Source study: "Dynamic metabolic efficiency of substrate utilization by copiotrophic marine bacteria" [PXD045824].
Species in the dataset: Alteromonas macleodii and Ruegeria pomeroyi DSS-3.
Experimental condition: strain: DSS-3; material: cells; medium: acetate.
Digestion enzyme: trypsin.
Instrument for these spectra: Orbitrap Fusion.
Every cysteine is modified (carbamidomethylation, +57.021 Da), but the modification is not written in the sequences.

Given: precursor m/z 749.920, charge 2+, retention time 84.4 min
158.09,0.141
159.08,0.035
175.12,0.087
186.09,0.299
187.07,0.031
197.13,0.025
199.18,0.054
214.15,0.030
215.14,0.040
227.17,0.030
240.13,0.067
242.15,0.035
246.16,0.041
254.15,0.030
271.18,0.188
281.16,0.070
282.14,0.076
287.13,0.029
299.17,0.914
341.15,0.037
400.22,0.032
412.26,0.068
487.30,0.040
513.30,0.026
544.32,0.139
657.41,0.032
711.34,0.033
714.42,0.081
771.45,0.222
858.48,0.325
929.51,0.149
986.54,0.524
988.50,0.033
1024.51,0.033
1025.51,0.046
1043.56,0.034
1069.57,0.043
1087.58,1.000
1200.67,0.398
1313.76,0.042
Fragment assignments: 175.12 [y1 +R] | 246.16 [y2 +A] | 487.30 [y5 +GAI] | 544.32 [y6 +G] | 657.41 [y7 +I] | 714.42 [y8 +G] | 771.45 [y9 +G] | 858.48 [y10 +S] | 929.51 [y11 +A] | 986.54 [y12 +G] | 1087.58 [y13 +T] | 1200.67 [y14 +I] | 1313.76 [y15 +L] | 186.09 [b2 +NA] | 299.17 [b3 +L] | 412.26 [b4 +I] | 513.30 [b5 +T] | 1069.57 [b13] | 281.16 [b3-18] | 282.14 [b3-17] | 158.09 [a2] | 271.18 [a3] | 159.08 [int TG] | 197.13 [int IT-18] | 199.18 [int LI-28] | 215.14 [int IT] | 227.17 [int LI] | 242.15 [int GAI]
Match: NALITGASGGIGGAIAR, 0.99
Chemical formula: C63H111N21O21 | Calculated mass: 1497.8263 Da | Matched intensity: 92% | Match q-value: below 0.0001 | Protein match: 3-oxoacyl-[acyl-carrier-protein] reductase (fabG, Q5LR56) | Protein positions: 8-24 | Species: Ruegeria pomeroyi | Neutral mass: 1497.825 Da | Order not fixed by the main ion series: N1-A2, A14-I15